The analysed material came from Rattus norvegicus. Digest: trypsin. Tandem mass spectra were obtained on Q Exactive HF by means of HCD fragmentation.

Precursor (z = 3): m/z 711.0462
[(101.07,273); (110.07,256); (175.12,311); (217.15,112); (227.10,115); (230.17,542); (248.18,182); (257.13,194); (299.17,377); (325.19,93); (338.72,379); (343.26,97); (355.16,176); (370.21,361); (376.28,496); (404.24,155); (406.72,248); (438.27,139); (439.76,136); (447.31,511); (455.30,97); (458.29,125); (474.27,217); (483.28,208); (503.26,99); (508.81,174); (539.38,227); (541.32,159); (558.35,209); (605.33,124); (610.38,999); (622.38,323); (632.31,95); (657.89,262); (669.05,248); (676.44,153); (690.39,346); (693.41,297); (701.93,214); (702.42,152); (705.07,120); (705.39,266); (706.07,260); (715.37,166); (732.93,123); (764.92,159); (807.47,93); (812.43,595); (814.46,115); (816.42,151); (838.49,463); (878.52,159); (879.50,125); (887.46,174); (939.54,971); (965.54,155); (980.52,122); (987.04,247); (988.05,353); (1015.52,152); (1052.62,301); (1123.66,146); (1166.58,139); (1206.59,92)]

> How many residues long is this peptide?
Residue count: 17.

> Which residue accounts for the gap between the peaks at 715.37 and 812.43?
A gap of 97.06 fits proline (P), residue mass 97.05.

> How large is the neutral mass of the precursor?
2130.117 Da, which is the difference m/z − 1.00728 multiplied by 3.

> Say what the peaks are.
101.07 [Imm-Q], 110.07 [Imm-H], 175.12 [y1], 230.17 [intact tag], 338.72 [b4++], 355.16 [internal PEQ], 404.24 [b5++], 406.72 [y7++], 439.76 [b6++], 474.27 [b7-H2O++], 483.28 [b7++], 539.38 [b3], 676.44 [b4], 715.37 [y6], 807.47 [b5], 812.43 [y7], 878.52 [b6], 965.54 [b7], 1166.58 [y10]

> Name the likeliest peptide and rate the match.
[+229.1629]-PVLHMASPEQPPTDLNR
Probability correct: 0.99

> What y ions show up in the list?
y1, y6, y7 and y10.

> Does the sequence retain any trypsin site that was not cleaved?
Zero.

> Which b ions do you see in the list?
b3, b4, b5, b6 and b7.

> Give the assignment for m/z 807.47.
The peak at m/z 807.47 is the ion b5, which here means the first 5 residues (PVLHM), charge 1+.